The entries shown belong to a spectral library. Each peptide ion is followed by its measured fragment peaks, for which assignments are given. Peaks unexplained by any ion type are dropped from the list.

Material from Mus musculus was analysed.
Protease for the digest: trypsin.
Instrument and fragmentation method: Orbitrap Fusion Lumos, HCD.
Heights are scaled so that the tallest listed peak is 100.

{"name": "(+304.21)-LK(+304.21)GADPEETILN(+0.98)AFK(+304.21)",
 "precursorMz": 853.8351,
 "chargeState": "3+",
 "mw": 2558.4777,
 "ms2": [[120.081, 17, "immonium F"], [244.093, 7, "internal-GAD"], [305.215, 15, "tag ion"], [390.303, 7, "a1"], [418.298, 16, "b1"], [425.804, 6, "b2²⁺"], [451.320, 36, "y1"], [490.327, 8, "internal-K(+304.21)G"], [547.347, 100, "b5²⁺"], [598.388, 26, "y2"], [660.395, 10, "b7²⁺"], [669.426, 39, "y3"], [724.915, 18, "b8²⁺"], [766.436, 21, "b9-H2O²⁺"], [775.439, 22, "b9²⁺"], [775.941, 23, "b9²⁺ iso1"], [784.453, 24, "y4"], [850.601, 5, "b2"], [897.535, 22, "y5"], [946.040, 6, "b12²⁺"], [946.538, 10, "b12²⁺ iso1"], [1093.689, 14, "b5"], [1111.670, 5, "y7"], [1466.804, 8, "y10"], [1467.812, 10, "y10 iso1"]]}
Confidence: almost certain

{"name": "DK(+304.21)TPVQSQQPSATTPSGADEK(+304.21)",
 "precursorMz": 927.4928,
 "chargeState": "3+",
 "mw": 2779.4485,
 "ms2": [[101.070, 5, "immonium Q"], [169.134, 13, "internal-PV-CO"], [185.092, 10, "internal-PS"], [197.128, 10, "internal-PV"], [216.098, 15, "internal-QS"], [242.114, 9, "internal-PSG"], [305.215, 15, "tag ion"], [325.187, 13, "internal-PVQ"], [344.156, 9, "internal-QSQ"], [451.321, 27, "y1"], [504.270, 16, "y7²⁺"], [548.337, 33, "b2"], [580.362, 35, "y2"], [631.374, 13, "b3-H2O"], [649.386, 61, "b3"], [695.396, 13, "y3"], [766.424, 12, "y4"], [817.515, 15, "a5"], [823.448, 21, "y5"], [845.507, 37, "b5"], [910.480, 15, "y6"], [973.568, 21, "b6"], [1007.537, 100, "y7"], [1108.584, 9, "y8"], [1188.660, 11, "b8"], [1316.719, 15, "b9"], [1464.749, 29, "y12"]]}
Confidence: almost certain

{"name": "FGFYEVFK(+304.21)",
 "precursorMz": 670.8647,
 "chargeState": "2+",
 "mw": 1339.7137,
 "ms2": [[120.081, 82, "immonium F"], [136.076, 33, "immonium Y"], [177.102, 6, "a2"], [205.097, 18, "b2"], [265.119, 9, "internal-YE-CO"], [283.144, 15, "internal-FY-CO"], [293.113, 27, "internal-YE"], [305.215, 14, "tag ion"], [311.139, 8, "internal-FY"], [352.166, 24, "b3"], [368.160, 11, "internal-GFY"], [392.182, 5, "internal-YEV"], [440.182, 6, "internal-FYE"], [451.320, 59, "y1"], [497.203, 6, "internal-GFYE"], [598.389, 100, "y2"], [616.278, 4, "a5"], [644.271, 3, "b5"], [697.458, 43, "y3"], [808.491, 7, "y4-H2O"], [826.501, 24, "y4"], [989.564, 11, "y5"]]}
Confidence: almost certain